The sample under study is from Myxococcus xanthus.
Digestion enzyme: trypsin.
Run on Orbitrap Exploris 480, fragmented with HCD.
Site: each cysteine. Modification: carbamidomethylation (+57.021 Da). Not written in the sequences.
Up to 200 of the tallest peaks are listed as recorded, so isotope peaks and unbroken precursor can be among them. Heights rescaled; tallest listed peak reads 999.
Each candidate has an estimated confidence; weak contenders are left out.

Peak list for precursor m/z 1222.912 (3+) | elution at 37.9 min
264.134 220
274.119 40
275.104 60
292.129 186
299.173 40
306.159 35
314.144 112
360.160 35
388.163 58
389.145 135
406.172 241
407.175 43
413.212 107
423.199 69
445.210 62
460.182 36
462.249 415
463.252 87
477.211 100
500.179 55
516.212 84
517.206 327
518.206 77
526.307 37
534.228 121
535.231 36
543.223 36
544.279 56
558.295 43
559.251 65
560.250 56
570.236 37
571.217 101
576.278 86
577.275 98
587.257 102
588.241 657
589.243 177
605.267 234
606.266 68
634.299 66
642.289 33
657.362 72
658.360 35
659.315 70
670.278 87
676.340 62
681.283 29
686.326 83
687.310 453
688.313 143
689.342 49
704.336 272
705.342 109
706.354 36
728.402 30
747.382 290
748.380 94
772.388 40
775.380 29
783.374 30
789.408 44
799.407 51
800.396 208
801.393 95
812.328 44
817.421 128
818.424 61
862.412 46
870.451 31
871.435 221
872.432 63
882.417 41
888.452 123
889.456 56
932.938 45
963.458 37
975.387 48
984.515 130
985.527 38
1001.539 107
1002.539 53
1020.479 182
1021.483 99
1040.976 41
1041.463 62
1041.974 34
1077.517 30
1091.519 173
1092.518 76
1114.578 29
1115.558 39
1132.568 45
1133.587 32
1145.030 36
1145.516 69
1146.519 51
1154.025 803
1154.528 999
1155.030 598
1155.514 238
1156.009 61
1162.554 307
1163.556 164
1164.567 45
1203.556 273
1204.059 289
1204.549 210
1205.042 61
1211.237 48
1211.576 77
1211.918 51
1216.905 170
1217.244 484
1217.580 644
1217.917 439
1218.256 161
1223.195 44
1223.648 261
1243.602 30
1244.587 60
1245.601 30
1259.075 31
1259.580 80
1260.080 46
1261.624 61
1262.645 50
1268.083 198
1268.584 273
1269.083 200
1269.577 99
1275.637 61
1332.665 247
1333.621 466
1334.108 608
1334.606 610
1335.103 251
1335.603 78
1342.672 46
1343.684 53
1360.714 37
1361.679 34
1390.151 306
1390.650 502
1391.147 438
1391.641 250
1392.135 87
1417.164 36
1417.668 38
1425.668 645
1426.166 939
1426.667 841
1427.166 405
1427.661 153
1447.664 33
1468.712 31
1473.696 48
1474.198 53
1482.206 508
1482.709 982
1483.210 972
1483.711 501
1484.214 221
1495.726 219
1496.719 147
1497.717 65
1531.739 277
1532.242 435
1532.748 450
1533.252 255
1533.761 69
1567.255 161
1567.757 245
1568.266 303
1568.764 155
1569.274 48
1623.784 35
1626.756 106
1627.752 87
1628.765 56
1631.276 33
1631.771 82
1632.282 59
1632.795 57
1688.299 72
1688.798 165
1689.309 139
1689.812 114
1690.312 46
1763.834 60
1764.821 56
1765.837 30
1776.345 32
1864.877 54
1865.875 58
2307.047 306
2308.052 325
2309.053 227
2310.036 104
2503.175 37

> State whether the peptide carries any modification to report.
None to report.

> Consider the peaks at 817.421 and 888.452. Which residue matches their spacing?
The gap comes to 71.031. The residue that fits is alanine (A), residue mass 71.037.

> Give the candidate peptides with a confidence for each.
QYNQAVIALMEVPESETHMYGIAAGTDLGDGVMR [confident]

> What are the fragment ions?
1154.528 [y22^2+ isotope] | 1482.709 [y28^2+ isotope] | 1483.210 [y28^2+ 2nd isotope] | 1426.166 [y27^2+ isotope] | 1426.667 [y27^2+ 2nd isotope] | 1154.025 [y22^2+] | 588.241 [b5-NH3] | 1425.668 [y27^2+] | 1217.580 [parent-NH3^3+ isotope] | 1155.030 [y22^2+ 2nd isotope] | 1482.206 [y28^2+] | 1390.650 [y26^2+ isotope] | 1483.711 [y28^2+ 3rd isotope] | 1217.244 [parent-NH3^3+] | 687.310 [b6-NH3] | 1532.748 [y29^2+ 2nd isotope] | 1217.917 [parent-NH3^3+ 2nd isotope] | 1391.147 [y26^2+ 2nd isotope] | 1532.242 [y29^2+ isotope] | 462.249 [y4] | 1427.166 [y27^2+ 3rd isotope] | 517.206 [b4-NH3] | 2308.052 [y22 isotope] | 1162.554 [y12] | 1390.151 [y26^2+] | 2307.047 [y22] | 1568.266 [y30^2+ 2nd isotope] | 747.382 [y7] | 1204.059 [y23^2+ isotope] | 1531.739 [y29^2+] | 1203.556 [y23^2+] | 1268.584 [y24^2+ isotope] | 704.336 [b6] | 1533.252 [y29^2+ 3rd isotope] | 1391.641 [y26^2+ 3rd isotope] | 1332.665 [y14] | 1567.757 [y30^2+ isotope] | 406.172 [b3] | 605.267 [b5] | 2309.053 [y22 2nd isotope] | 871.435 [b8-NH3] | 264.134 [a2] | 1495.726 [y15] | 800.396 [b7-NH3] | 1269.083 [y24^2+ 2nd isotope] | 1268.083 [y24^2+] | 292.129 [b2] | 1020.479 [y10] | 589.243 [b5-NH3 isotope] | 1091.519 [y11] | 1216.905 [parent-H2O^3+] | 1688.798 [y32^2+ isotope] | 1163.556 [y12 isotope] | 1218.256 [parent-NH3^3+ 3rd isotope] | 1567.255 [y30^2+] | 1568.764 [y30^2+ 3rd isotope] | 1496.719 [y15 isotope] | 688.313 [b6-NH3 isotope] | 1689.309 [y32^2+ 2nd isotope] | 389.145 [b3-NH3] | 984.515 [b9-NH3] | 817.421 [b7] | 888.452 [b8] | 534.228 [b4] | 1689.812 [y32^2+ 3rd isotope] | 314.144 [NQA internal] | 705.342 [b6 isotope] | 1001.539 [b9] | 413.212 [NQAV internal] | 1626.756 [y16] | 587.257 [b5-H2O] | 477.211 [YNQA internal] | 1021.483 [y10 isotope] | 1269.577 [y24^2+ 3rd isotope] | 577.275 [y5] | 801.393 [b7-NH3 isotope] | 748.380 [y7 isotope] | 463.252 [y4 isotope] | 1627.752 [y16 isotope] | 516.212 [b4-H2O] | 686.326 [b6-H2O] | 1631.771 [b31^2+] | 1259.580 [y24-NH3^2+] | 518.206 [b4-NH3 isotope] | 1092.518 [y11 isotope] | 1688.299 [y32^2+] | 1145.516 [y12-NH3] | 423.199 [y8-NH3^2+] | 606.266 [b5 isotope] | 634.299 [y6] | 1497.717 [y15 2nd isotope] | 872.432 [b8-NH3 isotope] | 676.340 [a6] | 445.210 [ALME internal] | 1261.624 [b11] | 818.424 [b7 isotope] | 1275.637 [y13] | 1763.834 [y17] | 1244.587 [b11-NH3] | 275.104 [b2-NH3] | 1632.282 [b31^2+ isotope] | 1865.875 [y18 isotope] | 388.163 [b3-H2O] | 1632.795 [b31^2+ 2nd isotope] | 1628.765 [y16 2nd isotope] | 889.456 [b8 isotope] | 1864.877 [y18] | 1343.684 [b12-NH3] | 1002.539 [b9 isotope] | 1474.198 [y28-NH3^2+ isotope] | 1146.519 [y12-NH3 isotope] | 799.407 [b7-H2O] | 1473.696 [y28-NH3^2+] | 1342.672 [b12-H2O] | 1260.080 [y24-NH3^2+ isotope] | 862.412 [y8] | 1164.567 [y12 2nd isotope] | 932.938 [y18^2+] | 1132.568 [b10] | 407.175 [b3 isotope] | 1040.976 [y20^2+] | 882.417 [y17^2+] | 274.119 [b2-H2O] | 299.173 [QAV internal] | 1115.558 [b10-NH3] | 985.527 [b9-NH3 isotope] | 1417.668 [y27-NH3^2+ isotope] | 963.458 [y9] | 1360.714 [b12] | 1417.164 [y27-NH3^2+] | 1145.030 [y22-H2O^2+] | 535.231 [b4 isotope] | 306.159 [y2] | 360.160 [MEV internal] | 1631.276 [y31^2+] | 870.451 [b8-H2O] | 1259.075 [y24-H2O^2+] | 1243.602 [b11-H2O] | 1077.517 [b19-H2O^2+] | 1245.601 [b11-NH3 isotope] | 1114.578 [b10-H2O] | 681.283 [PESETH internal]

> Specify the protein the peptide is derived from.
UTP--glucose-1-phosphate uridylyltransferase (BHS09_07035, A0AAE6KR11), residues 159 to 192 (not unique: other genes encoding it, 1).

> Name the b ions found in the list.
b2, b3, b4, b5, b6, b7, b8, b9, b10, b11, b12 and b31.

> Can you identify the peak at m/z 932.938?
The peak at m/z 932.938 belongs to y18^2+, i.e. the last 18 residues (THMYGIAAGTDLGDGVMR), charge 2+.

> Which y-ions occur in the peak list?
y2, y4, y5, y6, y7, y8, y9, y10, y11, y12, y13, y14, y15, y16, y17, y18, y20, y22, y23, y24, y26, y27, y28, y29, y30, y31 and y32.